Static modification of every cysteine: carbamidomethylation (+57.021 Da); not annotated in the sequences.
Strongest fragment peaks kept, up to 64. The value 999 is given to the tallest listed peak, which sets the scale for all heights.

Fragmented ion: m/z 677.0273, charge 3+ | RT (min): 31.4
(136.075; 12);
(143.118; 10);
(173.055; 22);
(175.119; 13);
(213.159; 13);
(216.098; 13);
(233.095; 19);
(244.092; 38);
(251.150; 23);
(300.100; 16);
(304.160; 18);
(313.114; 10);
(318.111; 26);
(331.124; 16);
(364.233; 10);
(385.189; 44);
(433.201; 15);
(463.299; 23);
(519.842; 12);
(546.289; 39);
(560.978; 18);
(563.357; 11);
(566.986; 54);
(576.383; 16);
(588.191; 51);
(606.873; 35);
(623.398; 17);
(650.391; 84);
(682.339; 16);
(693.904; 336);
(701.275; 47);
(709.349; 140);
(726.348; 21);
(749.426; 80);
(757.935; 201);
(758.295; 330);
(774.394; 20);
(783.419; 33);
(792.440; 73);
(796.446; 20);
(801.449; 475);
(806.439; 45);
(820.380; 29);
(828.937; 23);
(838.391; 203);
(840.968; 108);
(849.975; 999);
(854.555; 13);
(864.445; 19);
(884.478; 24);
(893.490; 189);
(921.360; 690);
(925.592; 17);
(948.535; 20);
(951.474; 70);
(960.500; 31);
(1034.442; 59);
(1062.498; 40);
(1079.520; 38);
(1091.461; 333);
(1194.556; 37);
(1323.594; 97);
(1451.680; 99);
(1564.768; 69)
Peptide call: DGASPSQSSSSLATLIVRPR (confident, 99%)
PTMs: none
Precursor mass error: +0.0 ppm
Backbone bonds with an ion: 13 of 19
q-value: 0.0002
Marked peaks: [(173.06, "b2"), (175.12, "y1"), (213.16, "int. IV"), (216.10, "a3"), (244.09, "b3"), (313.11, "b4-H2O"), (331.12, "b4"), (463.30, "y8++"), (519.84, "y9++"), (563.36, "y10++"), (606.87, "y11++"), (623.40, "y5-NH3"), (650.39, "y12++"), (693.90, "y13++"), (749.43, "y14-NH3++"), (757.94, "y14++"), (792.44, "y15-H2O++"), (801.45, "y15++"), (840.97, "y16-H2O++"), (849.98, "y16++"), (854.56, "y7"), (893.49, "y17++"), (925.59, "y8")]

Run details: This sample is of Polytomella sp. SAG 198.80 origin. Total cell proteins stacked in 12% SDS-PAGE, in-gel trypsin digestion; nanoLC-MS/MS on Ultimate 3000 RSLCnano with C18 column (80 min gradient) and Q Exactive HF; label-free MS1 quantification. Enzyme used for proteolysis: trypsin. Instrument for these spectra: Q Exactive HF.